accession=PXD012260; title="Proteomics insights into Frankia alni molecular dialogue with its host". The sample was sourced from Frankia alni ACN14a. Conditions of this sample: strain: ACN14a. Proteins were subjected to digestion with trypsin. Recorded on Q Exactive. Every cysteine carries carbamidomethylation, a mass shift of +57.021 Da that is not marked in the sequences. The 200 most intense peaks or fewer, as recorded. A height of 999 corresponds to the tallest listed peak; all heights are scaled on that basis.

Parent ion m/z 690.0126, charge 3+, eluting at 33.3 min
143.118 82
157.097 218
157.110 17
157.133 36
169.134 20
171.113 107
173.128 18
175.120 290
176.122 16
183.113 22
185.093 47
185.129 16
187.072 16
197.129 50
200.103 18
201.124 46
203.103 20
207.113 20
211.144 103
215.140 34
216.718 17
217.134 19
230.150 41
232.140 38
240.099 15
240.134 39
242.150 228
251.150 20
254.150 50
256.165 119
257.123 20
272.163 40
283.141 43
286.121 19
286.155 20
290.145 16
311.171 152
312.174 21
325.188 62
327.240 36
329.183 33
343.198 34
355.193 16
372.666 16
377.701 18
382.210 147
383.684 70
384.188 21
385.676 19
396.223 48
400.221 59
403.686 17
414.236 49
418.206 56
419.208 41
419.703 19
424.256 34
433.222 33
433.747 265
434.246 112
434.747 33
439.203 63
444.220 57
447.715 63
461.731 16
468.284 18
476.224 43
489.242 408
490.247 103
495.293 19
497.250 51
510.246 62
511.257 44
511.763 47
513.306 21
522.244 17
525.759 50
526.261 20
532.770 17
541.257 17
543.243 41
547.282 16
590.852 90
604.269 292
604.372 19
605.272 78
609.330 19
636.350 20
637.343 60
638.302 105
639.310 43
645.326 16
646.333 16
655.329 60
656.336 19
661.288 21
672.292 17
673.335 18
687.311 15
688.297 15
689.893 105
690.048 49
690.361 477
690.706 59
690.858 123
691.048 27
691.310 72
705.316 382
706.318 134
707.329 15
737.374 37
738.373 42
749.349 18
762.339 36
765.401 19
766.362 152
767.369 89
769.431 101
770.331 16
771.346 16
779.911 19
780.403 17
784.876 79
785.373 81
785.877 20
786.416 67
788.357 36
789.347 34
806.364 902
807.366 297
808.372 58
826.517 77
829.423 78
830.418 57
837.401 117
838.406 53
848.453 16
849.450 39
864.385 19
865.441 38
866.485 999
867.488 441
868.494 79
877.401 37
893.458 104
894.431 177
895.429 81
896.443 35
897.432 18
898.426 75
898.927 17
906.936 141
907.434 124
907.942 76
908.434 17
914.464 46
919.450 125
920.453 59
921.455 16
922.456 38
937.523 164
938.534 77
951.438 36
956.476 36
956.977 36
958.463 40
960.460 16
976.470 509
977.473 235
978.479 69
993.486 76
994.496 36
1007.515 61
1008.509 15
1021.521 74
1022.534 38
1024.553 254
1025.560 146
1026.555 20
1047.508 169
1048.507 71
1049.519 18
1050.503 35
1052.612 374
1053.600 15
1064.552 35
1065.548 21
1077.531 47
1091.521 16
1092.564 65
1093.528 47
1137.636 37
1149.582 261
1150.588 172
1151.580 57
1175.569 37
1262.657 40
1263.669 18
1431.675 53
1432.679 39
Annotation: 175.120 (y1 +R); 290.145 (y2 +D); 418.206 (y3 +Q); 489.242 (y4 +A); 604.269 (y5 +D); 705.316 (y6 +T); 806.364 (y7 +T); 403.686 (y7 2+); 919.450 (y8 +I); 976.470 (y9 +G); 1047.508 (y10 +A); 1175.569 (y11 +Q); 1431.675 (y14 +GAQ); 784.876 (y15 2+ +H); 906.936 (y17 2+ +PF); 956.476 (y18 2+ +V); 157.097 (b2 +GV); 256.165 (b3 +V); 637.343 (b6 +PFH); 765.401 (b8 +GA); 893.458 (b9 +Q); 1021.521 (b10 +Q); 1092.564 (b11 +A); 1149.582 (b12 +G); 1262.657 (b13 +I); 157.110 (y1-H2O); 687.311 (y6-H2O); 688.297 (y6-NH3); 788.357 (y7-H2O); 958.463 (y9-H2O); 898.426 (y17-NH3 2+); 169.134 (int VP-CO); 185.093 (int TT-H2O); 187.072 (int DA); 197.129 (int VP); 200.103 (int AQ); 203.103 (int TT); 215.140 (int IT); 254.150 (int GIT-H2O); 257.123 (int QQ); 272.163 (int GIT); 343.198 (int AGIT); 510.246 (int PFHGA); 638.302 (int PFHGAQ); 176.122 (y1 13C); 490.247 (y4 13C); 605.272 (y5 13C); 639.310 (int PFHGAQ 13C); 706.318 (y6 13C); 785.373 (y15 2+ 13C); 785.877 (y15 2+ 13C2); 807.366 (y7 13C); 808.372 (y7 13C2); 898.927 (y17-NH3 2+ 13C); 907.434 (y17 2+ 13C); 907.942 (y17 2+ 13C2); 920.453 (y8 13C); 921.455 (y8 13C2); 956.977 (y18 2+ 13C); 977.473 (y9 13C); 978.479 (y9 13C2); 1048.507 (y10 13C); 1049.519 (y10 13C2); 1150.588 (b12 13C); 1263.669 (b13 13C); 1432.679 (y14 13C)
Suggested sequence: GVVPFHGAQQAGITTDAQDR
Conf.: 99%
Also possible: n/a
Modified residues: none
Molecular formula: C88H138N28O30
Calculated monoisotopic mass: 2067.0134 Da
Matched intensity: 44%
Source protein: Deferrochelatase (FRAAL1401, Q0RQW3)
Residues: 40-59
Taxon: Frankia alni
Measured neutral mass: 2067.016 Da
Stretches of unproven order: G1-V2, P4-F5, G7-A8
Another precursor seems to contribute: VAALSAPPAAGVQAR, 2+, precursor 689.89. Ions: 171.113 (b2); 242.150 (b3); 513.306 (b6); 769.431 (y8); 866.485 (y9); 937.523 (y10); 1024.553 (y11); 1137.636 (y12)